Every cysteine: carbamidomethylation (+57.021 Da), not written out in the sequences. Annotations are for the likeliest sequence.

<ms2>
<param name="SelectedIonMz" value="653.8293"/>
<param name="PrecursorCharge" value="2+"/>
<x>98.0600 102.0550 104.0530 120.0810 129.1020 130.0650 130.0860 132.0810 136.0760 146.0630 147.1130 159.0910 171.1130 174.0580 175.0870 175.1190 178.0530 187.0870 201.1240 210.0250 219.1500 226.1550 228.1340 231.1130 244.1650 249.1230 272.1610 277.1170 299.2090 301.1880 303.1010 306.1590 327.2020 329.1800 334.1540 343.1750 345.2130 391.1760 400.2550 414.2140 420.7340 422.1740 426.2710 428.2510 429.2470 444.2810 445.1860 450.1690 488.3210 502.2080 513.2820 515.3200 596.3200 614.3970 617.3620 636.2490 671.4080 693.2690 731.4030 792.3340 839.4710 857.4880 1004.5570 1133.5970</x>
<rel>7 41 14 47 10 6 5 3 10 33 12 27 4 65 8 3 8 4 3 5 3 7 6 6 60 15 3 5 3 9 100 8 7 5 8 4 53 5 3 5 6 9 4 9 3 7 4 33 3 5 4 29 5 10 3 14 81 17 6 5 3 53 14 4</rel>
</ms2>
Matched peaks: 102.0550 (immonium E); 104.0530 (immonium M); 120.0810 (immonium F); 129.1020 (y1-H2O); 130.0860 (y1-NH3); 146.0630 (a1); 147.1130 (y1); 159.0910 (immonium W); 171.1130 (internal-VA); 174.0580 (b1); 201.1240 (internal-VT); 226.1550 (y2-H2O); 228.1340 (internal-GVA); 244.1650 (y2); 249.1230 (internal-EF-CO); 272.1610 (internal-AVT); 277.1170 (internal-EF); 303.1010 (b2); 306.1590 (internal-FW-CO); 327.2020 (y3-H2O); 334.1540 (internal-FW); 343.1750 (internal-WGV); 345.2130 (y3); 391.1760 (internal-FWG); 414.2140 (internal-WGVA); 420.7340 (y8-NH3++); 422.1740 (a3); 426.2710 (y4-H2O); 429.2470 (y8++); 444.2810 (y4); 450.1690 (b3); 515.3200 (y5); 636.2490 (b4); 671.4080 (y7); 693.2690 (b5); 792.3340 (b6); 839.4710 (y8-H2O); 857.4880 (y8); 1004.5570 (y9); 1133.5970 (y10)
Suggested sequence: [Acetyl]-MEFWGVAVTPK
Match probability: 99%
Mods: acetylation on the N-terminus | Formula: C62H91N13O16S | Calculated monoisotopic mass: 1305.6427 Da | Intensity explained: 86% | Observed mass: 1305.644 Da

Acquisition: The sample was obtained from Arabidopsis thaliana. The proteins underwent trypsin digestion.